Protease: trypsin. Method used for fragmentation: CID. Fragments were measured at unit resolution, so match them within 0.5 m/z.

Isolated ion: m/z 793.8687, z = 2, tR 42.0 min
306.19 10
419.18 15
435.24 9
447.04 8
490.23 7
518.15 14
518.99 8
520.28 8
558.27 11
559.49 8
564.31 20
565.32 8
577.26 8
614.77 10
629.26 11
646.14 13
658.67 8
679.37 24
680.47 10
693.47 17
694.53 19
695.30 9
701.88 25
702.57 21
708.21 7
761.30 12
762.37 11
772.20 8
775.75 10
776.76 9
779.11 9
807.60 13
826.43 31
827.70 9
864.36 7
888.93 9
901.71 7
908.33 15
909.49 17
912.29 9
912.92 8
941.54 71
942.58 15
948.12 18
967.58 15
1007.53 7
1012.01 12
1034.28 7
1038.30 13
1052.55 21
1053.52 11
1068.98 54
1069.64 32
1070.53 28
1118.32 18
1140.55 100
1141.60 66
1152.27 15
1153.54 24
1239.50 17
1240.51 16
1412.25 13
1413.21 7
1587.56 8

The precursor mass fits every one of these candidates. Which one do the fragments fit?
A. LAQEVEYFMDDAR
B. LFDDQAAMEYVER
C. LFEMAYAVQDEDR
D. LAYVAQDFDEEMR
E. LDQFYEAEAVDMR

The answer is D, LAYVAQDFDEEMR. Tally of matched b and y ions: 2 for A, 4 for B, 5 for C, 17 for D and 4 for E.

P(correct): 99%
Peak annotations:
  306.19 y2
  435.24 y3
  490.23 a5
  518.15 b5
  564.31 y4
  565.32 y4 M+1
  629.26 b6-NH3
  679.37 y5
  680.47 y5 M+1
  701.88 y11++
  761.30 b7
  826.43 y6
  908.33 b8
  941.54 y7
  942.58 y7 M+1
  1052.55 y8-NH3
  1053.52 y8-NH3 M+1
  1069.64 y8
  1140.55 y9
  1141.60 y9 M+1
  1239.50 y10
  1240.51 y10 M+1